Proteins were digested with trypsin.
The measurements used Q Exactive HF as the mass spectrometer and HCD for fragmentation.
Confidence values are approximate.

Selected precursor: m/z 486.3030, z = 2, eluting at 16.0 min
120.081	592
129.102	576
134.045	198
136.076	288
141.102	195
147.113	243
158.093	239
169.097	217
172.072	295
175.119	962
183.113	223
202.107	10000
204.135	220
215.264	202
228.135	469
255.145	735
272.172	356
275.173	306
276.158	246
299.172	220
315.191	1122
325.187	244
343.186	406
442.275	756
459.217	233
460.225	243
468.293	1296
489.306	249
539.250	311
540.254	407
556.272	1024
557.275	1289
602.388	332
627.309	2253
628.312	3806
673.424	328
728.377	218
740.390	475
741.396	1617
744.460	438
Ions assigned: y1 +K at 147.113 | y2 +G at 204.135 | y3 +A at 275.173 | y5 +TI at 489.306 | y6 +L at 602.388 | y7 +A at 673.424 | y8 +A at 744.460 | b2 +LN at 228.135 | b3 +A at 299.172 | y1-H2O at 129.102
Peptide: LNAALTIAGK 90%
Mods: none; Molecular formula: C43H78N12O13; Calculated monoisotopic mass: 970.5811 Da; Error: +10.6 ppm; Share of listed intensity explained: 10%; Bond coverage: 7 of 9; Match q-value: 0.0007; Precursor neutral mass: 970.591 Da; Order not shown by the fragments: L1-N2, T6-I7